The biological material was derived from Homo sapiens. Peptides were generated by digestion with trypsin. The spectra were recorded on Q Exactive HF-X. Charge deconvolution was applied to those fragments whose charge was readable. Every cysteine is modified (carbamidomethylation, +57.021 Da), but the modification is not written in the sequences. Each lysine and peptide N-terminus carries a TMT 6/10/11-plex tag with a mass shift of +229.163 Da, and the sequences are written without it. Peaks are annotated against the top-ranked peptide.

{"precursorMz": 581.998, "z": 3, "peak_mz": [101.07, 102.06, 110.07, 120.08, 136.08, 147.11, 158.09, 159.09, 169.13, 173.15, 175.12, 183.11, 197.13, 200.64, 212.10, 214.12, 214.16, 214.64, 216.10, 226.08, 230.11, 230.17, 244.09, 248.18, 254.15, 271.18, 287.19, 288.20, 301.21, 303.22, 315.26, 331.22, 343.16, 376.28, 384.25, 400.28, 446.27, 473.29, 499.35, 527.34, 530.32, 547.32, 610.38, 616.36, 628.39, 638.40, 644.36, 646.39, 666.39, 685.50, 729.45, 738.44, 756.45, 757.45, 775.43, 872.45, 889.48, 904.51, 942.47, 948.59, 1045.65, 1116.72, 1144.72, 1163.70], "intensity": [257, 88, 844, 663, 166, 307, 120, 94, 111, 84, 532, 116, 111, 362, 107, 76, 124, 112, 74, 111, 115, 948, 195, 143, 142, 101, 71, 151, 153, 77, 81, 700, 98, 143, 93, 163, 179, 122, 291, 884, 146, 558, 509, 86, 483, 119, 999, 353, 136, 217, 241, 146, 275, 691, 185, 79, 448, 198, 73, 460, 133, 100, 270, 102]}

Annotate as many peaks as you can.
101.07,imm. Q
102.06,imm. E
158.09,y1-NH3
175.12,y1
230.17,cleaved tag
271.18,y2-NH3
288.20,y2
303.22,a1
331.22,b1
343.16,int. VNE
400.28,a2
446.27,y4
499.35,a3
527.34,b3
547.32,y5
610.38,b4-H2O
628.39,b4
646.39,y6
738.44,b5-H2O
756.45,b5
775.43,y7
872.45,y8-NH3
889.48,y8

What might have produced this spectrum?
TPVTQVNEVTGTLR (99%)

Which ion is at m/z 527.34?
The peak at m/z 527.34 is the ion b3, which here means the first 3 residues (TPV), charge 1+.

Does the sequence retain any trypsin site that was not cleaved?
None present.